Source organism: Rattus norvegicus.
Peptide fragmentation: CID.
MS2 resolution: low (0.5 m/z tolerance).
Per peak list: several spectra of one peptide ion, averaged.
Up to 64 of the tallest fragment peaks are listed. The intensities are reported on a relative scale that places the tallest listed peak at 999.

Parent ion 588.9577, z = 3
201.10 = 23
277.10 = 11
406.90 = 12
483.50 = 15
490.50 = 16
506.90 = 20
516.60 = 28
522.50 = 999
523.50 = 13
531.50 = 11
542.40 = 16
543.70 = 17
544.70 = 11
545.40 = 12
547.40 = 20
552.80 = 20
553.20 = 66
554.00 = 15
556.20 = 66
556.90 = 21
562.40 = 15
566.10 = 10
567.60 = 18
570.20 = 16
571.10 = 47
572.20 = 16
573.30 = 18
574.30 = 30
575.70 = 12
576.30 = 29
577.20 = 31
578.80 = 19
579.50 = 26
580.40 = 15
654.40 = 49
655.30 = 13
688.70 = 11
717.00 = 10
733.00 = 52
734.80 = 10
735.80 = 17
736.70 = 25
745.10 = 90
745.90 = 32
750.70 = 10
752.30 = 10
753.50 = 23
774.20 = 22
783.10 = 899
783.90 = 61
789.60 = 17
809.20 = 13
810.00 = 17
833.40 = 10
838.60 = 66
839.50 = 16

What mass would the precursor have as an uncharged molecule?
The neutral mass is 1763.851 Da, from (m/z − 1.00728) × 3.

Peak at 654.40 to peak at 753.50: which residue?
The match is valine (V): gap 99.10, residue mass 99.07.

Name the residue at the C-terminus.
Lysine [K].

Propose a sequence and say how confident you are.
* VTPQREEGDVTVC[+57.0215]FK (0.99)

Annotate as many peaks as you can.
553.20 y4, 654.40 y5, 753.50 y6, 783.10 y13²⁺, 522.50 y13³⁺, 201.10 b2, 655.30 y5 13C

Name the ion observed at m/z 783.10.
m/z 783.10 = y13²⁺; the last 13 residues (PQREEGDVTVCFK), charge 2+.

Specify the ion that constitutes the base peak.
For m/z 522.50, the assignment is y13³⁺: the last 13 residues (PQREEGDVTVCFK), charge 3+.